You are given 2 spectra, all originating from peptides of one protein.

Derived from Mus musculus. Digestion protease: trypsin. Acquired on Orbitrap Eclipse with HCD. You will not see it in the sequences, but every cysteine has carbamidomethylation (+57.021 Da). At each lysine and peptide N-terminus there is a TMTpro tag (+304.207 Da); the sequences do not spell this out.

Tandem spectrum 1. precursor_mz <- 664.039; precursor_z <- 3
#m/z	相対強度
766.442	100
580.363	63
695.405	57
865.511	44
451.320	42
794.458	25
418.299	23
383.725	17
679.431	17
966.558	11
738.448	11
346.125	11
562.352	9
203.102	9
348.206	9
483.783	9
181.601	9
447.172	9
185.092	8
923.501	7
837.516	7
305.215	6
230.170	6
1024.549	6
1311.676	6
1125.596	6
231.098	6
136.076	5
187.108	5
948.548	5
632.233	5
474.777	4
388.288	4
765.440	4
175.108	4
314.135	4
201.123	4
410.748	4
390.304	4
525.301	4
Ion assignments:
ion	m/z
b4	766.442
y2	580.363
b3	695.405
b5	865.511
y1	451.320
y4	794.458
b1	418.299
y3	679.431
b6	966.558
a4	738.448
internal TED	346.125
y2-H2O	562.352
internal TT	203.102
internal TTED	447.172
internal TT-H2O	185.092
y5	923.501
a5	837.516
cleaved tag	305.215
y6	1024.549
b9	1311.676
y7	1125.596
internal TE	231.098
Imm-Y	136.076
b6-H2O	948.548
internal TT-CO	175.108
internal VT	201.123
a1	390.304
Proposed peptide: LYNAVTTEDVEK [99%]

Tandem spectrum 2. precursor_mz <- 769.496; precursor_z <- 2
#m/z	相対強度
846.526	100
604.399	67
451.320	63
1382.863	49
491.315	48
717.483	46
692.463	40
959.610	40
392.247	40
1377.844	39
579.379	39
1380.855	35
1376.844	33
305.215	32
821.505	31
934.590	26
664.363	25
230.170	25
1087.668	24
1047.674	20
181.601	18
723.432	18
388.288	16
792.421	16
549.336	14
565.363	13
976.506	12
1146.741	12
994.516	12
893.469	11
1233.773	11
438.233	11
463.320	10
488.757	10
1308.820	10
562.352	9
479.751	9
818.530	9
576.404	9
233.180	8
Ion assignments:
ion	m/z
b5	846.526
b3	604.399
y1	451.320
b2	491.315
b4	717.483
y3	692.463
b6	959.610
b1	392.247
y2	579.379
cleaved tag	305.215
y4	821.505
y5	934.590
b7	1087.668
y6	1047.674
y7-NH3(2+)	565.363
y7	1146.741
a2	463.320
y2-NH3	562.352
a5	818.530
a3	576.404
Proposed peptide: SVLLEIQK [99%]

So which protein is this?
Phosphoserine aminotransferase (Psat1, Q99K85).

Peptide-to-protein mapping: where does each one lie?
SVLLEIQK (20-27), LYNAVTTEDVEK (345-356).

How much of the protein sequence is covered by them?
A total of 20 of 370 residues (5%).